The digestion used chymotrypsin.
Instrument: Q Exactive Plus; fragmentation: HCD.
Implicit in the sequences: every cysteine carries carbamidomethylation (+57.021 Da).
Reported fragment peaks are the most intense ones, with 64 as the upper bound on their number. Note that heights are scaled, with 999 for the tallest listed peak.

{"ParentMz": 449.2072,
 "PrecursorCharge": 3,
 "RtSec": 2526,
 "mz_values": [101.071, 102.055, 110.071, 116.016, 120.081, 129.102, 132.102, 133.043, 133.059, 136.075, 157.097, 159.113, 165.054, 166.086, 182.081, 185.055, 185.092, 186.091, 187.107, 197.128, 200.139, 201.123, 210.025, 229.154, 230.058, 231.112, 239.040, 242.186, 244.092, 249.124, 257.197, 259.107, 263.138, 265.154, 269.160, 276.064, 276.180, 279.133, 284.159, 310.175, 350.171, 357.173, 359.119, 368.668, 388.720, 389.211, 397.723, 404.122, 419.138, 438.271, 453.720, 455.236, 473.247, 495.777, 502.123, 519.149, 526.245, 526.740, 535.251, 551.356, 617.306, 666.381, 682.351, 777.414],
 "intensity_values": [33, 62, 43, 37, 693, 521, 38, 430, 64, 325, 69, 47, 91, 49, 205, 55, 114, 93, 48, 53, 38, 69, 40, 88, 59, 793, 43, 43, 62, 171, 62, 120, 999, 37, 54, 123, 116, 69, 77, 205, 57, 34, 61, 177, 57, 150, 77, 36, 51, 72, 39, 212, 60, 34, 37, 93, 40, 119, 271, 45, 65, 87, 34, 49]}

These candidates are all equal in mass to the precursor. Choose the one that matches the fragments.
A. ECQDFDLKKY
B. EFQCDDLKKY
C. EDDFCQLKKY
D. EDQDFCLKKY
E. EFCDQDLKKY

E, EFCDQDLKKY. Ion matches (b and y): 6 for A, 7 for B, 5 for C, 5 for D and 9 for E.

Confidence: 0.99
Fragment assignments:
  120.081 imm. F
  133.043 imm. C(cam)
  136.075 imm. Y
  535.251 y8^2+
  455.236 y7^2+
  182.081 y1
  310.175 y2
  249.124 a2
  389.211 y6-NH3^2+
  259.107 b2-H2O
  526.740 y8-NH3^2+
  276.180 y4^2+
  519.149 int CDQD
  666.381 y5
  397.723 y6^2+
  438.271 y3
  102.055 a1
  359.119 int DQD
  388.720 y6-H2O^2+
  419.138 b3-H2O
  777.414 y6-NH3
  551.356 y4
  526.245 y8-H2O^2+
  404.122 int CDQ
  357.173 int QDL
  101.071 imm. Q